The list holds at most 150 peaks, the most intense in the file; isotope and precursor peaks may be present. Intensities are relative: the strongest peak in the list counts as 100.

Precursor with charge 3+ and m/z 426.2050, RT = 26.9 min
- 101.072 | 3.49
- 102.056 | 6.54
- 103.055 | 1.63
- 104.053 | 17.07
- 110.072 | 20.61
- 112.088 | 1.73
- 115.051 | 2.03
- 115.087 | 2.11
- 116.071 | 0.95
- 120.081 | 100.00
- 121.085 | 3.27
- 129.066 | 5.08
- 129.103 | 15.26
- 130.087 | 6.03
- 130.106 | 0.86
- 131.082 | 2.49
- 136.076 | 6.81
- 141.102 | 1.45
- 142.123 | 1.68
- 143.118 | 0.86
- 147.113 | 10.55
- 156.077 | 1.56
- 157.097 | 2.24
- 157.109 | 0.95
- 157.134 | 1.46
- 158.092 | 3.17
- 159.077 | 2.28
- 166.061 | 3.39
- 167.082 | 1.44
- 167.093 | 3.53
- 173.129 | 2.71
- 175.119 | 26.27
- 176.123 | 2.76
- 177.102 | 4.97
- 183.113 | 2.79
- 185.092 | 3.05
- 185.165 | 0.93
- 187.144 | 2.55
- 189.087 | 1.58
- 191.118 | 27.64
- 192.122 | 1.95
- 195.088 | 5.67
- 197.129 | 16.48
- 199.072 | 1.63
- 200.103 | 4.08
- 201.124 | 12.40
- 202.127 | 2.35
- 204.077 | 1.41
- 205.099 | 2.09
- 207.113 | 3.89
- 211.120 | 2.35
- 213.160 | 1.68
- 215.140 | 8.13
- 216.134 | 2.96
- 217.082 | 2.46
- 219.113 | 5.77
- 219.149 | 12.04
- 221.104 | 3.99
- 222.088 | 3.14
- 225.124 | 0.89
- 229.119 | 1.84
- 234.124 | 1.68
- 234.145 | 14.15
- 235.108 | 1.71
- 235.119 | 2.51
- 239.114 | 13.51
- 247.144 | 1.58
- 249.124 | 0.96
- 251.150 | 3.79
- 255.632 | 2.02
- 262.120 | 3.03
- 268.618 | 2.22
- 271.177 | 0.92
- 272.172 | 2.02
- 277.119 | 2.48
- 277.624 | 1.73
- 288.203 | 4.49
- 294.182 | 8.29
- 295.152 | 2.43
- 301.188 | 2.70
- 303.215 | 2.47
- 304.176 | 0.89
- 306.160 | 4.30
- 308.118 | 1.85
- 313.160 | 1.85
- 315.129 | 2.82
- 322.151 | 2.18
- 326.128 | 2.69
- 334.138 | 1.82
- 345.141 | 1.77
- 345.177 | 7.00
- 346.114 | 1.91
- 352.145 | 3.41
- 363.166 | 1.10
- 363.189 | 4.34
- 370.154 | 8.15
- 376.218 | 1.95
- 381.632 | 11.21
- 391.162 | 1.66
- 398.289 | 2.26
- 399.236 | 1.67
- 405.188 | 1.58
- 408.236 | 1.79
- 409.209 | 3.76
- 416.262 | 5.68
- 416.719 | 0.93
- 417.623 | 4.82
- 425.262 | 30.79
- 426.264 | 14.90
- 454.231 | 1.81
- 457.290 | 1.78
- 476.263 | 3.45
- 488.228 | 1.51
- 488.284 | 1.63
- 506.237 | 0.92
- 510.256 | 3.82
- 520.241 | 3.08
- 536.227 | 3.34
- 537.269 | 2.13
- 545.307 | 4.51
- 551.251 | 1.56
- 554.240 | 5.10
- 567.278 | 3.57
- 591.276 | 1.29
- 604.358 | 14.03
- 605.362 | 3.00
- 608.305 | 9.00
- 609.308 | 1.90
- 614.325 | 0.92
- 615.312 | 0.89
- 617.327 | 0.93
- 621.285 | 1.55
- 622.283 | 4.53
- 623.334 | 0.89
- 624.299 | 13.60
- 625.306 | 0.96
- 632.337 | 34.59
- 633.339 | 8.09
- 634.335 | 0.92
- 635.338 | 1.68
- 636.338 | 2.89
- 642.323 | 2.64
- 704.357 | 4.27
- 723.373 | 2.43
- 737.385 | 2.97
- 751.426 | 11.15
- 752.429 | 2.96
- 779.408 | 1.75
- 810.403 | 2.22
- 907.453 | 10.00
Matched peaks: y_1 at 147.11 | y_2 at 234.15 | y_3 at 363.19 | y_4 at 510.26 | y_4 2+ at 255.63 | y_5 at 567.28 | y_6 at 624.30 | y_7 at 723.37 | y_8 at 810.40 | y_9 at 907.45 | y_9 2+ at 454.23 | b_3 at 370.15 | b_5 at 554.24 | b_5 2+ at 277.62 | y_1-H2O at 129.10 | y_1-NH3 at 130.09 | y_2-H2O at 216.13 | y_3-H2O at 345.18 | b_3-H2O at 352.15 | b_5-H2O at 536.23 | b_5-H2O 2+ at 268.62 | a_2 at 205.10 | int(GGF) at 262.12 | int(HPS) at 322.15 | int(GFE) at 334.14 | int(GGFE) at 391.16 | E immonium at 102.06 | M immonium at 104.05 | H immonium at 110.07 | F immonium at 120.08 | F immonium isotope at 121.09 | y_1-H2O isotope at 130.11 | y_6 isotope at 625.31
Best hit: MTHPSVGGFESK 99%
Modified residues: none
Theoretical neutral mass: 1275.5918 Da
Mass error: +1.1 ppm
Explained intensity: 36%
Measured neutral mass: 1275.593 Da
Order not fixed by the main ion series: M1-H3

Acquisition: Derived from Macrostomum lignano. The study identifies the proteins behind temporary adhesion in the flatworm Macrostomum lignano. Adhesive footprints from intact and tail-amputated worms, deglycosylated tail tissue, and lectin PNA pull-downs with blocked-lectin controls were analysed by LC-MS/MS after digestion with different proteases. The sample: strain: DV1; material: tail tissue; extract: deglycosylated. Digestion: trypsin. Mass spectrometer: Q Exactive. Fragmentation method: HCD.